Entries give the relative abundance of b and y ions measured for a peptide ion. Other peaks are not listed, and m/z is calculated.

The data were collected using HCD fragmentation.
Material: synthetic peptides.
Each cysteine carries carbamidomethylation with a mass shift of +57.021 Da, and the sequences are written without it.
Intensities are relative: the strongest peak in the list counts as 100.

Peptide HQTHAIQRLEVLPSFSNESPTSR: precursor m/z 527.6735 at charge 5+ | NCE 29
175.119[5] [y1+];
230.629[25] [y4++];
262.151[5] [y2+];
266.125[7] [b2+];
274.145[6] [y5++];
288.138[2] [b5++];
363.199[12] [y3+];
405.551[5] [b10+++];
438.574[11] [b11+++];
460.251[100] [y4+];
476.269[21] [b12+++];
508.620[6] [b13+++];
537.630[15] [b14+++];
547.283[47] [y5+];
575.268[2] [b5+];
607.823[17] [b10++];
657.357[67] [b11++];
676.326[16] [y6+];
713.899[96] [b12++];
762.426[2] [b13++];
790.369[7] [y7+];
805.942[31] [b14++];
877.401[4] [y8+];
879.476[6] [b15++];
922.992[2] [b16++]

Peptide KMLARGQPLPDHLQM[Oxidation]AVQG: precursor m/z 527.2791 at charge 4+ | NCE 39
204.098[28] [y2+];
260.143[4] [b2+];
373.227[4] [b3+];
393.226[55] [b7++];
441.753[37] [b8++];
448.912[46] [b12+++];
486.606[29] [b13+++];
498.295[30] [b9++];
529.293[100] [b14+++];
578.304[38] [b15+++];
578.630[35] [y16+++];
601.983[3] [b16+++];
604.334[35] [b11++];
672.864[57] [b12++];
729.406[54] [b13++];
785.445[19] [b7+];
793.435[17] [b14++];
866.953[9] [b15++];
902.471[5] [b16++];
995.582[9] [b9+];
1207.662[6] [b11+]

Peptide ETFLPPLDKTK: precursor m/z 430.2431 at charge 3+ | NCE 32
147.113[7] [y1+];
231.098[2] [b2+];
248.160[6] [y2+];
302.687[1] [y5++];
351.213[28] [y6++];
376.255[9] [y3+];
378.166[3] [b3+];
399.740[100] [y7++];
456.282[2] [y8++];
491.282[11] [y4+];
521.284[1] [b9++];
580.340[1] [y10++];
604.366[11] [y5+];
701.419[53] [y6+];
798.472[18] [y7+];
911.556[1] [y8+]